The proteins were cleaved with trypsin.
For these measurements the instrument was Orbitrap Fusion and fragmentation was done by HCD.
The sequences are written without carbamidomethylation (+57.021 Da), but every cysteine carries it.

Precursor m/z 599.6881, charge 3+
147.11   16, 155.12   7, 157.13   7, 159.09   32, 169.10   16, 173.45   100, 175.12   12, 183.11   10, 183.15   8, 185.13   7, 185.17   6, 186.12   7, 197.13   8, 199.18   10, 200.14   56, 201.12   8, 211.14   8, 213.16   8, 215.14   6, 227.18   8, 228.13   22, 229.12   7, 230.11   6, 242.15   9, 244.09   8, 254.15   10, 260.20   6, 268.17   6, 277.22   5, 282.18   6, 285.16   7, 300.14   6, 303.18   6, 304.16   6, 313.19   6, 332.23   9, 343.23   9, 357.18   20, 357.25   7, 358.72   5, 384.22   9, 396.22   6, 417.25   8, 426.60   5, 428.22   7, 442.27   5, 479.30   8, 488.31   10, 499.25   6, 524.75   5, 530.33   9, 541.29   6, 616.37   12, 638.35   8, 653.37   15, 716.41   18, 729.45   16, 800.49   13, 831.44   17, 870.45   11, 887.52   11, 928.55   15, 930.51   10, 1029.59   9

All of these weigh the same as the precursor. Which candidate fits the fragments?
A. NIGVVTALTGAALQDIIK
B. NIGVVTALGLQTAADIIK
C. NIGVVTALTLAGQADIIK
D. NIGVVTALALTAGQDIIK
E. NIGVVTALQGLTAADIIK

Choose A, NIGVVTALTGAALQDIIK. The matched b and y ions number 11 for A, 7 for B, 8 for C, 8 for D and 7 for E.

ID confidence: 99%
Peaks accounted for:
m/z 147.11: y1
m/z 260.20: y2
m/z 488.31: y4
m/z 616.37: y5
m/z 729.45: y6
m/z 800.49: y7
m/z 928.55: y9
m/z 1029.59: y10
m/z 228.13: b2
m/z 285.16: b3
m/z 384.22: b4
m/z 638.35: b7-NH3
m/z 200.14: a2
m/z 230.11: int. TGA
m/z 313.19: int. ALQ
m/z 357.18: int. LQD
m/z 428.22: int. ALQD